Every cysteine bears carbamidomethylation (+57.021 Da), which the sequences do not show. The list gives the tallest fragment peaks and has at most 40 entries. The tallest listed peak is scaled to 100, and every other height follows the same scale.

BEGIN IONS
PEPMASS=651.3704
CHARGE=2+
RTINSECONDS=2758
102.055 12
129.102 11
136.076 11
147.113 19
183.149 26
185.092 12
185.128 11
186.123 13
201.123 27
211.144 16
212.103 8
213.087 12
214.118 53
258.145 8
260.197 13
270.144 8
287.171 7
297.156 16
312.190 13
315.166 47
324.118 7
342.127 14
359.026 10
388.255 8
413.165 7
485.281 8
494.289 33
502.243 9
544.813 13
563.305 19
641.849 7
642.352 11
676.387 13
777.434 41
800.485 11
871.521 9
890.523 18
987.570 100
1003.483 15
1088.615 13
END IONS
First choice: GGVTPLTLSSELK [very high]
Theoretical neutral mass: 1300.7238 Da
Mass error: +1.9 ppm
Matched intensity: 76%
Cleavages seen: 8 of 12
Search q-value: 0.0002
Peptide ends: one end was not made by the enzyme
Interpreted peaks:
102.055 → imm(E)
129.102 → y1-H2O
147.113 → y1
183.149 → int PL-CO
186.123 → a3
201.123 → int VT
211.144 → int PL
214.118 → b3
258.145 → int GVT
260.197 → y2
287.171 → a4
297.156 → b4-H2O
312.190 → int TPL
315.166 → b4
485.281 → y9-H2O++
494.289 → y9++
544.813 → y10++
563.305 → y5
676.387 → y6
777.434 → y7
890.523 → y8
987.570 → y9
1088.615 → y10

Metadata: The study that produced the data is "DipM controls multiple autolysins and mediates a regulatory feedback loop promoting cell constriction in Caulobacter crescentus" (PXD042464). Sampled organism(s): Caulobacter vibrioides. Recorded for this sample: strain: NA1000 derivative; material: cells; extract: anti-FLAG co-immunoprecipitation after formaldehyde crosslinking. Digestion: trypsin. Fragment spectra were generated by HCD and measured on Q Exactive Plus.